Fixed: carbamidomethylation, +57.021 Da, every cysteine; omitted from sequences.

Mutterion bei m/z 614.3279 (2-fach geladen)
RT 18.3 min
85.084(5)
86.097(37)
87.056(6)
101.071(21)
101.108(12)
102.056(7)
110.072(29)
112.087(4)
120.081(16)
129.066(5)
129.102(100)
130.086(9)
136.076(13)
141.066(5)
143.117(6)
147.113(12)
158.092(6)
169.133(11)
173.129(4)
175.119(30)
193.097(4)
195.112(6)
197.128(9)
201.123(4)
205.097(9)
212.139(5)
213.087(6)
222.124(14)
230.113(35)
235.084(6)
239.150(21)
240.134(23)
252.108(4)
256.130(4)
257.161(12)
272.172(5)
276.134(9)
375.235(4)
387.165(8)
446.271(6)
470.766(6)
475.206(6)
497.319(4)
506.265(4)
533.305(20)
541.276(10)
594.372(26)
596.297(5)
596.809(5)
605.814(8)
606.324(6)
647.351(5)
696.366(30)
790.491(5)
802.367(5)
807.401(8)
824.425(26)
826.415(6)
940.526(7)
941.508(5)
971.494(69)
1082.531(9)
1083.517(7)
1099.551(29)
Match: KQFQYSASLR
Confidence in the match: very strong, 99%
PTMs: none | Monoisotopic mass: 1226.6408 Da | Mass error: +0.4 ppm | Intensity explained: 51% | Bonds covered: 8 of 9 | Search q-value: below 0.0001
Assigned peaks: 175.12: y1, 375.24: y3, 446.27: y4, 533.31: y5, 696.37: y6, 824.43: y7, 971.49: y8, 1099.55: y9, 257.16: b2, 158.09: y1-NH3, 807.40: y7-NH3, 1082.53: y9-NH3, 541.28: y9-H2O++, 239.15: b2-H2O, 240.13: b2-NH3, 101.11: a1, 605.81: precursor-NH3++, 173.13: internal-SL-CO, 201.12: internal-SL, 276.13: internal-QF, 86.10: imm(L/I), 101.07: imm(Q), 112.09: imm(R-NH3), 120.08: imm(F), 136.08: imm(Y)

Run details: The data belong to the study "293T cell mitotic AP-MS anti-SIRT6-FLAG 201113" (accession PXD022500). Sample from Homo sapiens. The sample: strain: HEK293T; material: cells; treatment: paclitaxel (mitotic arrest); time: mitosis; medium: DMEM with 10% fetal bovine serum; extract: anti-FLAG immunoprecipitation, in-gel digest. Enzyme used for proteolysis: trypsin. The instrument was Q Exactive HF, and the fragmentation method was HCD.